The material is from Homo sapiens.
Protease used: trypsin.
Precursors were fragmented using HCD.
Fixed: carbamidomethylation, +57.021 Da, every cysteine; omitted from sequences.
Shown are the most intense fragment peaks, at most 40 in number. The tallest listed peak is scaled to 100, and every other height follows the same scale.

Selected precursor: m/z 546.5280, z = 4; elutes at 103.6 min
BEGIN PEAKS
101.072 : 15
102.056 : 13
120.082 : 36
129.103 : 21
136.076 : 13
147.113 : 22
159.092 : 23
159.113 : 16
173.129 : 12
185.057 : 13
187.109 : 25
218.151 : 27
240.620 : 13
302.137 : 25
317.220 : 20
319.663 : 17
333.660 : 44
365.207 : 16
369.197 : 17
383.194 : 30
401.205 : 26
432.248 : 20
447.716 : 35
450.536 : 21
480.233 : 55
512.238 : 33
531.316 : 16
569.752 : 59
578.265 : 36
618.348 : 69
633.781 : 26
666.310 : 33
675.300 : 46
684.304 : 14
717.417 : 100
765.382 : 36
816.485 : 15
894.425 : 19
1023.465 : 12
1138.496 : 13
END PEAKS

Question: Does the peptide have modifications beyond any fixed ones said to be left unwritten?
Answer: No reportable modification.

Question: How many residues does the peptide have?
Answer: Residues: 19.

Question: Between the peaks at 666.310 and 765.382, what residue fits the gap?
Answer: The difference is 99.072, which corresponds to valine (V), residue mass 99.068.

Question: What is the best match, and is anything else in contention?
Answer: RAHDWVEEDQTVVSVDVAK
P(correct): 0.99

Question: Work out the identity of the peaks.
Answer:
- 717.42: y7
- 618.35: y6
- 569.75: b9++
- 480.23: b4
- 675.30: b11-H2O++
- 333.66: b5++
- 765.38: b6
- 447.72: b7++
- 512.24: b8++
- 666.31: b5
- 383.19: b6++
- 218.15: y2
- 633.78: b10++
- 401.21: int. VSVD
- 302.14: int. SVD
- 187.11: int. VS
- 159.09: W immonium
- 147.11: y1
- 129.10: y1-H2O
- 317.22: y3
- 432.25: y4
- 894.43: b7
- 365.21: b3
- 159.11: y3++
- 531.32: y5
- 101.07: Q immonium
- 816.49: y8
- 684.30: b11++
- 240.62: b4++
- 1138.50: b9
- 102.06: E immonium
- 1023.47: b8

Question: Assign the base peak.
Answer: The signal at m/z 717.417 is annotated y7: the last 7 residues (VSVDVAK), charge 1+.

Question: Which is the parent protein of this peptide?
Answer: Protein NOXP20 (FAM114A1, Q8IWE2), residues 391 to 409.